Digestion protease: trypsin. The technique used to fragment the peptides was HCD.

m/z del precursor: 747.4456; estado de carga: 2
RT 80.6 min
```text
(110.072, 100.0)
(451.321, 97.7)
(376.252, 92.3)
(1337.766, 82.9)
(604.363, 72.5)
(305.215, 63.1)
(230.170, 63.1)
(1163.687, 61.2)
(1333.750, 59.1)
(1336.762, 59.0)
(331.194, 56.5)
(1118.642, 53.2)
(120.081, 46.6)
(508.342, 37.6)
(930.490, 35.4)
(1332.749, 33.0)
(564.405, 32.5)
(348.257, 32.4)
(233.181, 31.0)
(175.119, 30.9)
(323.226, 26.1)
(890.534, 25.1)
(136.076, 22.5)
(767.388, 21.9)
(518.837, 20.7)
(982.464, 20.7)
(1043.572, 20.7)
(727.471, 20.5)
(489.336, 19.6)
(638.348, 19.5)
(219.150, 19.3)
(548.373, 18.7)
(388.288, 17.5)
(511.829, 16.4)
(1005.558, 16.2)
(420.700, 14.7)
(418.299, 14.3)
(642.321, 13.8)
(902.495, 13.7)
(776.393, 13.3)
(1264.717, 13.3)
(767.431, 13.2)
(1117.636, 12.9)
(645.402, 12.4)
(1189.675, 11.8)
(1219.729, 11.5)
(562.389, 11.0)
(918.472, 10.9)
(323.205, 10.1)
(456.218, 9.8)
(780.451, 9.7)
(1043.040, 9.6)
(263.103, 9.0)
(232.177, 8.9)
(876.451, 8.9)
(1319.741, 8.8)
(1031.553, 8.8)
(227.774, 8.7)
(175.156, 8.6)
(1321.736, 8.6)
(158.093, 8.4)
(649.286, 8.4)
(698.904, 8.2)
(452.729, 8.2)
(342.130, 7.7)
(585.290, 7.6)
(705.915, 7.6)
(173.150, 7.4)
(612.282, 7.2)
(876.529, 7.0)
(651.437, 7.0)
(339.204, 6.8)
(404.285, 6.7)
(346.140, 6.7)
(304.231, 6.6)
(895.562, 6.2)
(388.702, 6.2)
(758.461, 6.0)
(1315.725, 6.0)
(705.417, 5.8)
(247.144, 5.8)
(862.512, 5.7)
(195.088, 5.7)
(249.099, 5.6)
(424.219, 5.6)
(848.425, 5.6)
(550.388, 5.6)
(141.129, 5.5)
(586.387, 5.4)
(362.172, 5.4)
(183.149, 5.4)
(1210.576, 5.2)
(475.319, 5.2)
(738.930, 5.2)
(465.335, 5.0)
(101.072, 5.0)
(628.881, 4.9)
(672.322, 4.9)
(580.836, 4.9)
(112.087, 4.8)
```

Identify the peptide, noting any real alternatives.
- [+304.2071]-AIDYYLK[+304.2071] (secure)

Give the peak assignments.
  451.321 y1+
  564.405 y2+
  727.471 y3+
  890.534 y4+
  1005.558 y5+
  1118.642 y6+
  376.252 b1+
  489.336 b2+
  604.363 b3+
  767.431 b4+
  930.490 b5+
  1043.572 b6+
  348.257 a1+
  902.495 a5+
  738.930 p-NH3++
  136.076 imm Y
  305.215 intact tag